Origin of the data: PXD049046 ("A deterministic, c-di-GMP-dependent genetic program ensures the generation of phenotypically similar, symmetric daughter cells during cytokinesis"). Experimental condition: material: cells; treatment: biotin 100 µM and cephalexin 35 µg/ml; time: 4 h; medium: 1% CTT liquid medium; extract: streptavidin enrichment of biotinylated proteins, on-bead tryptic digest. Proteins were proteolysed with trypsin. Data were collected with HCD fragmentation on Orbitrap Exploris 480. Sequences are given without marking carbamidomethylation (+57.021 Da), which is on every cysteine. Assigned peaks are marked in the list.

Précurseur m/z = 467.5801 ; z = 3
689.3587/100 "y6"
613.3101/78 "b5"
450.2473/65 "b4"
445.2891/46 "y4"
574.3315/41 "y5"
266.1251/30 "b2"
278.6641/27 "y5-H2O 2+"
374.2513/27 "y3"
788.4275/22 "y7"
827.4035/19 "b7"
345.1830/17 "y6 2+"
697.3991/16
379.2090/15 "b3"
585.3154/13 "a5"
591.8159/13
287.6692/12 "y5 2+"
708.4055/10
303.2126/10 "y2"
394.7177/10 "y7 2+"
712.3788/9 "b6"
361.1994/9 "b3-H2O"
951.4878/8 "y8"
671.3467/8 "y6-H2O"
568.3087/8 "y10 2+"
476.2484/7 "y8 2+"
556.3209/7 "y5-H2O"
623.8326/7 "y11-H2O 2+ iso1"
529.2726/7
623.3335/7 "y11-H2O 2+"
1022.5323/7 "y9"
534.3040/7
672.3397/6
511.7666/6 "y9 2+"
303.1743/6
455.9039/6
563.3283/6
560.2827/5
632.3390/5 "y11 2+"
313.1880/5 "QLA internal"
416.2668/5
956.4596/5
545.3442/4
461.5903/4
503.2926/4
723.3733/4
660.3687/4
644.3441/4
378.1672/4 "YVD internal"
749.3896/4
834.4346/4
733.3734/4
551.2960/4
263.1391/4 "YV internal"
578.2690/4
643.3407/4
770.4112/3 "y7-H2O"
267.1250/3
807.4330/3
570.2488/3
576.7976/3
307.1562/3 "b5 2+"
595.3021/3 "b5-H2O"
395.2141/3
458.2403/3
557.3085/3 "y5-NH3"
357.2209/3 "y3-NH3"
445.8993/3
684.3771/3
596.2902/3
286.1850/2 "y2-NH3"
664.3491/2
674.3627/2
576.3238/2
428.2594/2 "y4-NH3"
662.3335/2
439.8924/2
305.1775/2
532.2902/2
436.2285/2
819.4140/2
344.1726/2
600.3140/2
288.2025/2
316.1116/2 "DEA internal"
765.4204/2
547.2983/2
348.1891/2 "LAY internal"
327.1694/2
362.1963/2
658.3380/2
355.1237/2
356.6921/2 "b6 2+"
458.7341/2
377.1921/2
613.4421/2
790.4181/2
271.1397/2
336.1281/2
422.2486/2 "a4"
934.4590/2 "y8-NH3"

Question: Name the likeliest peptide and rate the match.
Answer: HQLAYVDEAAKR - confident, 99%

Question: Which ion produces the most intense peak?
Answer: The ion y6 accounts for m/z 689.3587: the last 6 residues (DEAAKR), charge 1+.

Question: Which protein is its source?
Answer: 3-keto-5-aminohexanoate cleavage protein (HNV28_02845, A0A4Y6CI68), residues 210 to 221; it is shared, with other genes numbering 1.

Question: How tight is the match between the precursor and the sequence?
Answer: Since the calculated m/z is 467.5809, the error works out to -1.7 ppm.